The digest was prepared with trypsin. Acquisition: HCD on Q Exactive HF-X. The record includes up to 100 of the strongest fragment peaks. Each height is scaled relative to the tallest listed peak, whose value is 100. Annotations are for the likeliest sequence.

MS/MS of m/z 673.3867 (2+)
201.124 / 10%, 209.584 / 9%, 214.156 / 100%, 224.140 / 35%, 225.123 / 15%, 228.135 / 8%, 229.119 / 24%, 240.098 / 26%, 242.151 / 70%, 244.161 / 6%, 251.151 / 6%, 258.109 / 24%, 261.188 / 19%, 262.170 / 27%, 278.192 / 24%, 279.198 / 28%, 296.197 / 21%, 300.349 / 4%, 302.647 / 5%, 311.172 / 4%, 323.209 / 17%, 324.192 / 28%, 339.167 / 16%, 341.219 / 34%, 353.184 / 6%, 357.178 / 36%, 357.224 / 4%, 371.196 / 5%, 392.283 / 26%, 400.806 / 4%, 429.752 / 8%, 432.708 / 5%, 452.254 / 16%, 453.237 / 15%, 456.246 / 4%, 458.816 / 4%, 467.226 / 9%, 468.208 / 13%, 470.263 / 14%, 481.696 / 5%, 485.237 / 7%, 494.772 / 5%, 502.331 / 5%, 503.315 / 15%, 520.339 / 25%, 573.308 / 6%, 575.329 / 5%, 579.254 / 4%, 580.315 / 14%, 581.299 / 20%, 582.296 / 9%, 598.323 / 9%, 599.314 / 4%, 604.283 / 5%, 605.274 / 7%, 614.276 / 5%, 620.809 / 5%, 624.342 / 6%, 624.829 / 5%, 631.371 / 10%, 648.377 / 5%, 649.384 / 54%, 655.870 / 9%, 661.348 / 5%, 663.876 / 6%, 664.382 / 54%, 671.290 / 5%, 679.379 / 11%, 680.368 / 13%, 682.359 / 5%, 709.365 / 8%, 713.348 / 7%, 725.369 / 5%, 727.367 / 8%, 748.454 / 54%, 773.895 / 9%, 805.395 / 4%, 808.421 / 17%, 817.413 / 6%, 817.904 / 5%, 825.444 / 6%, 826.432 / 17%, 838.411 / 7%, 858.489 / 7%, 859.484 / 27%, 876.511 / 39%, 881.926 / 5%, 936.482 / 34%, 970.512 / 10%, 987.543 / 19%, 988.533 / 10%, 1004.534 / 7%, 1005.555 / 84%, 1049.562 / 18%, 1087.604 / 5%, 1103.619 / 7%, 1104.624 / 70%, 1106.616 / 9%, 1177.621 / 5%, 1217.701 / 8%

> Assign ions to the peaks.
int(VE-CO) at 201.124 | a2 at 214.156 | b2-H2O at 224.140 | b2-NH3 at 225.123 | int(QV) at 228.135 | int(VE) at 229.119 | int(EQ-H2O) at 240.098 | b2 at 242.151 | int(EQ) at 258.109 | y2-H2O at 261.188 | y2-NH3 at 262.170 | y2 at 279.198 | b3-H2O at 323.209 | b3-NH3 at 324.192 | int(VEQ-H2O) at 339.167 | b3 at 341.219 | int(EQI-H2O) at 353.184 | int(VEQ) at 357.178 | int(EQI) at 371.196 | y3 at 392.283 | y7-H2O++ at 429.752 | b4-H2O at 452.254 | b4-NH3 at 453.237 | int(VEQV) at 456.246 | b4 at 470.263 | int(QVEQ) at 485.237 | y8-NH3++ at 494.772 | y4-H2O at 502.331 | y4-NH3 at 503.315 | y4 at 520.339 | b5-H2O at 580.315 | b5-NH3 at 581.299 | b5 at 598.323 | y5-H2O at 631.371 | y5 at 649.384 | precursor-H2O++ at 664.382 | b6-H2O at 679.379 | b6-NH3 at 680.368 | y6 at 748.454 | b7-H2O at 808.421 | b7 at 826.432 | y7-NH3 at 859.484 | y7 at 876.511 | b8-H2O at 936.482 | y8-H2O at 987.543 | y8-NH3 at 988.533 | y8 at 1005.555 | b9-H2O at 1049.562 | y9-NH3 at 1087.604 | y9 at 1104.624 | b10-H2O at 1177.621 | y10 at 1217.701

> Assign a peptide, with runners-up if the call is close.
- QLVEQVEQIQK(+4) - 99%

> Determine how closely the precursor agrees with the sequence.
Theoretical m/z = 673.3848, thus error = +2.8 ppm.

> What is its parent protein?
Transmembrane emp24 domain-containing protein 9 (TMED9, Q9BVK6), residues 170 to 180.